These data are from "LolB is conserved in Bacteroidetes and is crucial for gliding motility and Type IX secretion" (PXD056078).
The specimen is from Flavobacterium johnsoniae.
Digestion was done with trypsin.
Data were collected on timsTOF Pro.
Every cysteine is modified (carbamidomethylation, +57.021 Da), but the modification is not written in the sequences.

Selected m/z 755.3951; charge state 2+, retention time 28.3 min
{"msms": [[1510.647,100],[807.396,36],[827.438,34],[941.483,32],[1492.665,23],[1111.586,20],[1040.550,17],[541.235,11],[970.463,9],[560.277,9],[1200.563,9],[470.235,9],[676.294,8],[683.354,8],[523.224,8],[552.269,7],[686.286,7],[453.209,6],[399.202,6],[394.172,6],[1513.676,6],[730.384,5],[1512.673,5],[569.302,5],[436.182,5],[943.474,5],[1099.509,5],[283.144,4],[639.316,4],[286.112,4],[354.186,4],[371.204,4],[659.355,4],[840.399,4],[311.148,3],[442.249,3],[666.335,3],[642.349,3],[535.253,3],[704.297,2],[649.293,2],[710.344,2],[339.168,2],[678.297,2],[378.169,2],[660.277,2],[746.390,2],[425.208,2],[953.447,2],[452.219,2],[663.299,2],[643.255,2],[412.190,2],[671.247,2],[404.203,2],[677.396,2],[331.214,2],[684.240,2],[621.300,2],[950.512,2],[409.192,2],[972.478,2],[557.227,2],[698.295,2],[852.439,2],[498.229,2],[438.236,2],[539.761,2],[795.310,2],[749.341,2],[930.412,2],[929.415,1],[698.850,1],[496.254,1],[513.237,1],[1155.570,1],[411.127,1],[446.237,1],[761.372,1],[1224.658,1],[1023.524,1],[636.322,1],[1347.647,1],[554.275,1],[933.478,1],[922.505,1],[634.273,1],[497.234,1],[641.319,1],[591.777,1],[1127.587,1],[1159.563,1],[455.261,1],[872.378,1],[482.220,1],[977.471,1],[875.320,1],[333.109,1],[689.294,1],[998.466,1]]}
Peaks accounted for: 331.21 [y3] | 446.24 [y4] | 560.28 [y5] | 659.36 [y6] | 730.38 [y7] | 827.44 [y8] | 941.48 [y9] | 1040.55 [y10] | 1111.59 [y11] | 1224.66 [y12] | 286.11 [b3] | 399.20 [b4] | 470.24 [b5] | 569.30 [b6] | 683.35 [b7] | 950.51 [b10] | 1023.52 [y10-NH3] | 452.22 [b5-H2O] | 453.21 [b5-NH3] | 552.27 [b6-NH3] | 933.48 [b10-NH3] | 371.20 [a4] | 746.39 [precursor-H2O^2] | 497.23 [PAVND internal]
Putative peptide: NNGLAVNPAVNDVGR
Confidence in the match: confident, 99%
Monoisotopic mass: 1508.7696 Da | Mass error: +4.0 ppm | Bond coverage: 10 of 14 | From protein: Cytochrome c peroxidase (SAMN05444388_102589, A0A1M6WM85) | Protein positions: 237-251 | Precursor neutral mass: 1508.776 Da | Residues whose order the peaks leave open: N1-G3, V13-R15
Probably mixed in: YFTEYPAGSGQYK [z=2] - 412.19 [b3] | 438.24 [y3] | 704.30 [b5] | 710.34 [y7] | 807.40 [y8] | 872.38 [b7] | 970.46 [y9] | 1099.51 [y10] | 1200.56 [y11]